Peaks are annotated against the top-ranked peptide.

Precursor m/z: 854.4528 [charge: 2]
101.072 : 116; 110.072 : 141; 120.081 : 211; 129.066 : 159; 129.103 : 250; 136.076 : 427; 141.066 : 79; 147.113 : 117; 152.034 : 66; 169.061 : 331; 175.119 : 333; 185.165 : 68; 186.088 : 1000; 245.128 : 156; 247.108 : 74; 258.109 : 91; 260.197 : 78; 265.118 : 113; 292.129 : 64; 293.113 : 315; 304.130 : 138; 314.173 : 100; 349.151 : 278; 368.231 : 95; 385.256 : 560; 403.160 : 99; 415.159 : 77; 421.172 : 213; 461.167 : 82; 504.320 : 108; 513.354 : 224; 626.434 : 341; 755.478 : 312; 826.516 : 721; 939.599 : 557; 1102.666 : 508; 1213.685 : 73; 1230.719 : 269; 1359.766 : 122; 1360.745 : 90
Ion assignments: 175.119 is y1 +R, 385.256 is y3 +PL, 513.354 is y4 +K, 626.434 is y5 +L, 755.478 is y6 +E, 826.516 is y7 +A, 939.599 is y8 +L, 1102.666 is y9 +Y, 1230.719 is y10 +Q, 1359.766 is y11 +E, 186.088 is b2 +GQ, 349.151 is b3 +Y, 368.231 is y3-NH3, 1213.685 is y10-NH3, 169.061 is b2-NH3, 461.167 is b4-NH3, 258.109 is internal EQ, 265.118 is internal YE-CO, 292.129 is internal QY, 293.113 is internal YE, 314.173 is internal LAE, 403.160 is internal QYE-H2O, 421.172 is internal QYE, 101.072 is Imm-Q, 136.076 is Imm-Y
Sequence: GQYEQYLAELKPLR 99%
PTMs: none
Monoisotopic mass: 1706.8992 Da
Precursor error: -4.8 ppm
Intensity explained: 80%
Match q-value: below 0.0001
From protein: Cytochrome c oxidase subunit 6, mitochondrial (cox-6, Q01359)
Protein positions: 118-131
Organism: Neurospora crassa
Measured neutral mass: 1706.891 Da
Residues the ladder does not order: G1-Q2, P12-L13

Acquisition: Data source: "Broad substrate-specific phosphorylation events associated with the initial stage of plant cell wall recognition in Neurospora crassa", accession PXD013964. The sample comes from Neurospora crassa. Sample conditions: strain: FGSC 2489; genotype: wild type; medium: Vogel's salts, pre-grown on 2% sucrose; treatment: D-galacturonic acid + L-rhamnose; dose: 1 mM each; time: 2 minute. Digest: trypsin. MS/MS acquired on Q Exactive.